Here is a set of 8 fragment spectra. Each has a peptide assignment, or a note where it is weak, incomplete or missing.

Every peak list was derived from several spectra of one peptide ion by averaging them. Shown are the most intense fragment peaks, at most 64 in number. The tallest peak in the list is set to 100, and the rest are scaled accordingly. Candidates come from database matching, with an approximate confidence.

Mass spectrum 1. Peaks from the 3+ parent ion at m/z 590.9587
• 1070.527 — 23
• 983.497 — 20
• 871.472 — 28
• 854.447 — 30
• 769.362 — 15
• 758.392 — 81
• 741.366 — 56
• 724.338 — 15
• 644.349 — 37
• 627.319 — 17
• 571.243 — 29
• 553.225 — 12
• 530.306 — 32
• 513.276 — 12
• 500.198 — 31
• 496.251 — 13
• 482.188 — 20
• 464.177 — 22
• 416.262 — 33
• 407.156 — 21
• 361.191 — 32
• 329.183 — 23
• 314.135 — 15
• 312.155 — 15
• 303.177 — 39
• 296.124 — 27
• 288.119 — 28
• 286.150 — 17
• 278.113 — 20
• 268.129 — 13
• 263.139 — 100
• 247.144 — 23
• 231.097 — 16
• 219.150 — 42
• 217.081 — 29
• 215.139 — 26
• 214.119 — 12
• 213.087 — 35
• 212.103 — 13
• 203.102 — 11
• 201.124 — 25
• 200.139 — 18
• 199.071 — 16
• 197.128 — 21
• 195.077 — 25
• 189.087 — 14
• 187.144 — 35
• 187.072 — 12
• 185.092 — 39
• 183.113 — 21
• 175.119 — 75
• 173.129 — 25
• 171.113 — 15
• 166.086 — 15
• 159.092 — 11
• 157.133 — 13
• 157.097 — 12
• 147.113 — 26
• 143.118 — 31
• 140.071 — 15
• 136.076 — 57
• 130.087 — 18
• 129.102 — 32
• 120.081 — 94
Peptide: Q(pyro)TTEGALSEINNNLQR (confidence 99%)
Molecular formula: C72H119N23O29
Stretches of unproven order: Q1-T2, E4-G5, L7-E9
Annotated peaks:
- int. LS-28, 173.129
- y1, 175.119
- int. LS-18, 183.113
- a2, 185.092
- int. EG, 187.072
- int. SE-28, 189.087
- b2-18, 195.077
- int. SE-18, 199.071
- int. LS, 201.124
- int. TT, 203.102
- b2, 213.087
- int. SE, 217.081
- int. TE, 231.097
- int. TEG, 288.119
- b3-18, 296.124
- y2, 303.177
- b3, 314.135
- int. GALS, 329.183
- y3, 416.262
- b5-18, 482.188
- b5, 500.198
- y4-17, 513.276
- y4, 530.306
- b6-18, 553.225
- b6, 571.243
- y5-17, 627.319
- y5, 644.349
- y6-17, 741.366
- y6, 758.392
- y7-17, 854.447
- y7, 871.472
- y8-17, 983.497
- y9-17, 1070.527

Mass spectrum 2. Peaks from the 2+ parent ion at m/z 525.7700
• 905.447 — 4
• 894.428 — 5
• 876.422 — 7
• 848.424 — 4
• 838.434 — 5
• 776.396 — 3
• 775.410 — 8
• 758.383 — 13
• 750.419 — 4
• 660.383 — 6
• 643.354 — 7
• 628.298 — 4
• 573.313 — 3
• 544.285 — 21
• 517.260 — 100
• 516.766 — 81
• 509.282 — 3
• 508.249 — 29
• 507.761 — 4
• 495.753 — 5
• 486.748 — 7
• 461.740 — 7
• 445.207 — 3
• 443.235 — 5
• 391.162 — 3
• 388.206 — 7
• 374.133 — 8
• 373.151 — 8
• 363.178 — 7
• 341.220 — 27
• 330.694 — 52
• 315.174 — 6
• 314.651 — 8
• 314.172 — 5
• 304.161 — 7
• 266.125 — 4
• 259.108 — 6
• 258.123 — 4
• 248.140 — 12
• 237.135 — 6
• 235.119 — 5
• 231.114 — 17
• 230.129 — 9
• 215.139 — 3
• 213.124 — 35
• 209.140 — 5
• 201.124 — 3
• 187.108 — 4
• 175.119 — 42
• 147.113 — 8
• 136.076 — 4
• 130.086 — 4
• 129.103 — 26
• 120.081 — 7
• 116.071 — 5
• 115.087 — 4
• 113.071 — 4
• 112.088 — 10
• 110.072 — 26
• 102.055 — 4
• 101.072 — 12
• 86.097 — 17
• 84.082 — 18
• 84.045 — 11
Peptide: QFDVTRER (confidence 99%)
Molecular formula: C44H71N15O15
Stretches of unproven order: V4-R6
Annotated peaks:
- E-18 immonium, 84.045
- a1, 101.072
- E immonium, 102.055
- R-17 immonium, 112.088
- F immonium, 120.081
- y1, 175.119
- int. VT, 201.124
- a2, 248.140
- b2-18, 258.123
- b2-17, 259.108
- y2, 304.161
- y5^2+, 330.694
- b3-18, 373.151
- b3-17, 374.133
- y6^2+, 388.206
- b3, 391.162
- y3-17, 443.235
- y7^2+, 461.740
- p-18^2+, 516.766
- p-17^2+, 517.260
- y4-17, 544.285
- y5-17, 643.354
- y5, 660.383
- y6-17, 758.383
- y6, 775.410
- a7, 848.424
- b7, 876.422
- y7-17, 905.447

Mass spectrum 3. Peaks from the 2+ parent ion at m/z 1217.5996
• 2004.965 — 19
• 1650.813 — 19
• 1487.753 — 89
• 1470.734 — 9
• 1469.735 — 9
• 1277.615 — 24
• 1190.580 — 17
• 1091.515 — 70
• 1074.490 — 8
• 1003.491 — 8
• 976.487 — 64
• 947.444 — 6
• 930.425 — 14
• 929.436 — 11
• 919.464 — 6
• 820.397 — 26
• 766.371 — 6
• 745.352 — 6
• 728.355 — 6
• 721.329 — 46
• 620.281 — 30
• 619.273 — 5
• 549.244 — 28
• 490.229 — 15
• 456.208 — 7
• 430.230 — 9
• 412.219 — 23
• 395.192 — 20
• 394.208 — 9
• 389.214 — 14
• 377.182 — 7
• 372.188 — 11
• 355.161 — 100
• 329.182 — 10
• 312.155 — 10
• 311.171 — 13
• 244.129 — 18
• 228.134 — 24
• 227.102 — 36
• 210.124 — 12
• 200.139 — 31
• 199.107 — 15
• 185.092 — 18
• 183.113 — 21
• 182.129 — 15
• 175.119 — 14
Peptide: QVTTPEQYPLSVN(deam)GVVTAC(cam)NQK (confidence 99%)
Molecular formula: C104H168N28O37S
Stretches of unproven order: Q1-V2, P5-Q7, P9-L10, N20-K22
Annotated peaks:
- int. TP, 199.107
- a2, 200.139
- b2-18, 210.124
- int. PE, 227.102
- b2, 228.134
- b3-18, 311.171
- b3-17, 312.155
- b3, 329.182
- int. PEQ, 355.161
- y3-17, 372.188
- y3, 389.214
- b4-18, 412.219
- b4, 430.230
- int. TPEQ, 456.208
- y4, 549.244
- y5, 620.281
- y6, 721.329
- int. PEQYPL, 728.355
- b7-18, 766.371
- y7, 820.397
- y8, 919.464
- b8-18, 929.436
- b8-17, 930.425
- b8, 947.444
- y9, 976.487
- y10-17, 1074.490
- y10, 1091.515
- y11, 1190.580
- y12, 1277.615
- y14-18, 1469.735
- y14-17, 1470.734
- y14, 1487.753
- y15, 1650.813
- y18, 2004.965

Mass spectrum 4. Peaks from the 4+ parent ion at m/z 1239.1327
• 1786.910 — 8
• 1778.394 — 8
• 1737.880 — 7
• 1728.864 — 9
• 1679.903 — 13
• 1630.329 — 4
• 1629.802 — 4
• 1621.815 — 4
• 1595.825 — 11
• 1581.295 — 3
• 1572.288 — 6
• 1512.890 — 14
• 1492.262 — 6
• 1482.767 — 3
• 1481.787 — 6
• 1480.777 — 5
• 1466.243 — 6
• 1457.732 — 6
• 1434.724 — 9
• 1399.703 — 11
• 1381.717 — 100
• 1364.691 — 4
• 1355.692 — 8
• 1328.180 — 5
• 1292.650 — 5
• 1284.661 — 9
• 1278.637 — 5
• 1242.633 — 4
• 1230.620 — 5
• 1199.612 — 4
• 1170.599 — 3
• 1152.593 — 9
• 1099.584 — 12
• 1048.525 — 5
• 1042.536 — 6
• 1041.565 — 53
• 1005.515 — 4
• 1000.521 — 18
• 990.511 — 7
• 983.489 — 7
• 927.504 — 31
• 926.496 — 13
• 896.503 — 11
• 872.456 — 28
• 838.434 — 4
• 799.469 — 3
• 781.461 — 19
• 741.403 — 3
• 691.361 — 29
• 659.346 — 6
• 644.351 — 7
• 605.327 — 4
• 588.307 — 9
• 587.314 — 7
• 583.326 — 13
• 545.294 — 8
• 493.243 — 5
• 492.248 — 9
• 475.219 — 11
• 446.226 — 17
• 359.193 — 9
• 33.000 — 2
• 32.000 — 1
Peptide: QTVYIASPESQQIHVWN(deam)LNHEGALTLTQVVDVPGQVQPMVVSPDK (confidence 50%); or QTVYIASPESQQIHVWNLN(deam)HEGALTLTQVVDVPGQVQPMVVSPDK (confidence 40%)
Localization is not certain.
Annotated peaks (best match):
- y3, 359.193
- y4, 446.226
- b4-17, 475.219
- b4, 492.248
- b4 M+1, 493.243
- y5, 545.294
- b5-18, 587.314
- b5-17, 588.307
- b5, 605.327
- y6, 644.351
- b6-17, 659.346
- y13^2+, 691.361
- y8, 872.456
- y9-17, 983.489
- y9, 1000.521
- b18^2+, 1048.525
- y10, 1099.584
- y12, 1284.661
- y13-17, 1364.691
- y13, 1381.717
- b26-17^2+, 1457.732
- b26^2+, 1466.243
- y14, 1480.777
- y14 M+1, 1481.787
- y14 M+2, 1482.767
- b28-17^2+, 1572.288
- y15, 1595.825
- b29-17^2+, 1621.815
- b29^2+, 1630.329
- b31-17^2+, 1728.864
- b32-17^2+, 1778.394
- b32^2+, 1786.910

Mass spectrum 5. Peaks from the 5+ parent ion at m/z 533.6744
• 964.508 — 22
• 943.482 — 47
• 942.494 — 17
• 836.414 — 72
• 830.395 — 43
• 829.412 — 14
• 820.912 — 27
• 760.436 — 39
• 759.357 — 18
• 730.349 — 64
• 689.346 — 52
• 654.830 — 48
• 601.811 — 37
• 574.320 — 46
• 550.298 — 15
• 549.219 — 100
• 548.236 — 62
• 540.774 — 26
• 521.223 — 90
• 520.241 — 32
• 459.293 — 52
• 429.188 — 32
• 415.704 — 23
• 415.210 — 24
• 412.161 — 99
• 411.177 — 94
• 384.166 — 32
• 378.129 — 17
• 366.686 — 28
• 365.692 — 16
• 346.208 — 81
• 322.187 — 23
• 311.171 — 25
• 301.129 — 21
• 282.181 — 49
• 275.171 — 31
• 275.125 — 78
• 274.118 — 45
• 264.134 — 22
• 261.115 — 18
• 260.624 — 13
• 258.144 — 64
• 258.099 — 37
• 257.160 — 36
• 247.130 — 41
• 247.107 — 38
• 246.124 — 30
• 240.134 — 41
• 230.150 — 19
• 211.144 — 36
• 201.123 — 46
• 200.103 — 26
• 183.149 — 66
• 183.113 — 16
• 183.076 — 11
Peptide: QYHHPLAIHLDHHTKFDDIAQK (confidence 90%)
Molecular formula: C121H178N36O33
Stretches of unproven order: Q1-H3, H4-H12, H13-T14, Q21-K22
Annotated peaks:
- int. PL-28, 183.149
- int. AQ, 200.103
- int. PL, 211.144
- y4^2+, 230.150
- int. HH-28, 247.130
- y2-18, 257.160
- y2-17, 258.144
- a2, 264.134
- b2-18, 274.118
- int. HH, 275.125
- y2, 275.171
- int. PLA, 282.181
- int. YH, 301.129
- int. AIH, 322.187
- y3, 346.208
- int. FDD, 378.129
- b3-18, 411.177
- b3-17, 412.161
- b7-18^2+, 415.210
- b7-17^2+, 415.704
- b3, 429.188
- y4, 459.293
- b9-17^2+, 540.774
- b4-18, 548.236
- b4-17, 549.219
- y5, 574.320
- y10^2+, 601.811
- b11-17^2+, 654.830
- y6, 689.346
- b6-17, 759.357
- b7-18, 829.412
- b7-17, 830.395
- y7, 836.414
- b8-18, 942.494
- b8-17, 943.482
- y8, 964.508

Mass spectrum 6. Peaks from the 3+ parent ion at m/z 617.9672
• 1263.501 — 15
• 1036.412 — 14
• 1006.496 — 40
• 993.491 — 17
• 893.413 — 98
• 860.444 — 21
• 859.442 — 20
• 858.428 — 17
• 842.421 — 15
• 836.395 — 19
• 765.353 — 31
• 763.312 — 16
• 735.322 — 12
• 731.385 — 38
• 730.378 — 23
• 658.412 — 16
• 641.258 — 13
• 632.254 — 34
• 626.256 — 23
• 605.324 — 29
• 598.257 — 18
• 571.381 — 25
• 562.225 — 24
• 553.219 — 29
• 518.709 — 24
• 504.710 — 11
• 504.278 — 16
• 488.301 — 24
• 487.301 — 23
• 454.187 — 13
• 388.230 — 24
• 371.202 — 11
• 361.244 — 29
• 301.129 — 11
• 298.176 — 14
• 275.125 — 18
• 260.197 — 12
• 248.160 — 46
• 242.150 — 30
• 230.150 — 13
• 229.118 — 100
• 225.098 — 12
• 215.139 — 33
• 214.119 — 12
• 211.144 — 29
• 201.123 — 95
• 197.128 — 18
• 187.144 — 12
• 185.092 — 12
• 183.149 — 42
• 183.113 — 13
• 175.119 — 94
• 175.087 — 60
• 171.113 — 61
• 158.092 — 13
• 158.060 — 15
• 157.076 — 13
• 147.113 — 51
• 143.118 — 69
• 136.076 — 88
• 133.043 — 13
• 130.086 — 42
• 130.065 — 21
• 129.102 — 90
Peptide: Q(pyro)DVYHHSGESASPILTK (confidence 99%)
Molecular formula: C81H122N22O28
Stretches of unproven order: Q1-H5, S7-G8, P13-I14
Annotated peaks:
- y1-18, 129.102
- y1-17, 130.086
- Y immonium, 136.076
- y1, 147.113
- y2-18, 230.150
- y2, 248.160
- int. SPI, 298.176
- y3, 361.244
- b8^2+, 454.187
- b9^2+, 518.709
- b10-18^2+, 553.219
- b10^2+, 562.225
- y5, 571.381
- a5, 598.257
- b5, 626.256
- b12-18^2+, 632.254
- b12^2+, 641.258
- y6, 658.412
- a6, 735.322
- b6, 763.312
- b9, 1036.412
- b12-18, 1263.501

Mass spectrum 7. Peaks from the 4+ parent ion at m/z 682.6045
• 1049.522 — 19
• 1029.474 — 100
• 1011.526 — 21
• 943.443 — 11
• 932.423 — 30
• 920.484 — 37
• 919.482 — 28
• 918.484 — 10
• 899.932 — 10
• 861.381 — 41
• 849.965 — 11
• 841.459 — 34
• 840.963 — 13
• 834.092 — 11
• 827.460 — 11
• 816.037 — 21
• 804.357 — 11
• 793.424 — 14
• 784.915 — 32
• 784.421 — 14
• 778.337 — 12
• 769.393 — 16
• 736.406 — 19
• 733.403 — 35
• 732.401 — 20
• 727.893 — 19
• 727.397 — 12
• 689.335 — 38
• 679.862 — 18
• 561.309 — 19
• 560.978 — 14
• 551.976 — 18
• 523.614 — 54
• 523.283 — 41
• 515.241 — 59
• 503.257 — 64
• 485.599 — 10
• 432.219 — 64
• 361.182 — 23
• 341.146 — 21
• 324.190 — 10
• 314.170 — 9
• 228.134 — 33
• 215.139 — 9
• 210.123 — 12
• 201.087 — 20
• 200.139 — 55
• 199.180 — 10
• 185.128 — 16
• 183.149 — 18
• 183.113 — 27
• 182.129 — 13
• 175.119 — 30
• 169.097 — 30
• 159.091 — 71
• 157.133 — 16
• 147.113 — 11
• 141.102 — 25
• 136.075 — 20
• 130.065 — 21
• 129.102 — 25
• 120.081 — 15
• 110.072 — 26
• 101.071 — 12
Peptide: QVLASNKLEHTLHNLPAGDWAAGER (confidence 99%)
Molecular formula: C119H187N37O37
Stretches of unproven order: Q1-V2, L3-H13, G23-E24
Annotated peaks:
- a1, 101.071
- H immonium, 110.072
- int. PA-28, 141.102
- int. LA-28, 157.133
- W immonium, 159.091
- int. PA, 169.097
- y1, 175.119
- int. LA, 185.128
- a2, 200.139
- b2-18, 210.123
- int. TL, 215.139
- b2, 228.134
- b3-17, 324.190
- int. PAGD, 341.146
- y3, 361.182
- y4, 432.219
- y5, 503.257
- y10^2+, 515.241
- y6, 689.335
- b13-18^2+, 727.397
- b13-17^2+, 727.893
- b13^2+, 736.406
- b14-18^2+, 784.421
- b14-17^2+, 784.915
- b14^2+, 793.424
- y7, 804.357
- y23^3+, 834.092
- b15-18^2+, 840.963
- b15-17^2+, 841.459
- b15^2+, 849.965
- y8, 861.381
- y9, 932.423
- b19-17^2+, 1011.526
- y10, 1029.474
- y19-17^2+, 1049.522

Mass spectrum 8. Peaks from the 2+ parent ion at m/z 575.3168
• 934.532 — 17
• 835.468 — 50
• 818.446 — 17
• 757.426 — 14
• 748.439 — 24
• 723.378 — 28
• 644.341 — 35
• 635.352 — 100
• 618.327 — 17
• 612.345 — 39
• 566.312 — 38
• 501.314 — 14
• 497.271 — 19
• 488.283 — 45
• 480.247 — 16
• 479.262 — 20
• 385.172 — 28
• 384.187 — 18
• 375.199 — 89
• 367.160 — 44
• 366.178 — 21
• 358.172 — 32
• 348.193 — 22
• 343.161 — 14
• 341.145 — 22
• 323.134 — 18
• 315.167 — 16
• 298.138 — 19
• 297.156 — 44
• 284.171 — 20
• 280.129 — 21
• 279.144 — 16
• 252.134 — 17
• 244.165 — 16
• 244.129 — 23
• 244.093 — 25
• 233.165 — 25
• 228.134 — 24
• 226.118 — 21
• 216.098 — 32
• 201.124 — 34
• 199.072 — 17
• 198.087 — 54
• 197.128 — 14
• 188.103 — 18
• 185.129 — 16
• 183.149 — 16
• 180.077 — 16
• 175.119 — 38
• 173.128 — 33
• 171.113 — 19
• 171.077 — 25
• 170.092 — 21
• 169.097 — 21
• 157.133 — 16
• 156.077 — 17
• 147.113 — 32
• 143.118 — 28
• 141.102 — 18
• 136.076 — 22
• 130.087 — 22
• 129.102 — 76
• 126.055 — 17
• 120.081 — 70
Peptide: QSVSIFINNK (confidence 99%)
Molecular formula: C51H84N14O16
Stretches of unproven order: Q1-S2
Annotated peaks:
- F immonium, 120.081
- y1-18, 129.102
- y1-17, 130.087
- y1, 147.113
- int. SI-28, 173.128
- a2, 188.103
- b2-18, 198.087
- b2-17, 199.072
- int. SI, 201.124
- b2, 216.098
- int. IN, 228.134
- y2-17, 244.129
- b3-18, 297.156
- b3-17, 298.138
- b3, 315.167
- int. SIF, 348.193
- y3-17, 358.172
- y3, 375.199
- b4-18, 384.187
- b4-17, 385.172
- y4, 488.283
- b5-18, 497.271
- p-18^2+, 566.312
- y5-17, 618.327
- y5, 635.352
- b6-18, 644.341
- y6, 748.439
- b7-18, 757.426
- y7-17, 818.446
- y7, 835.468
- y8, 934.532

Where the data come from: The sample derives from Escherichia coli. For these spectra the fragmentation method was HCD.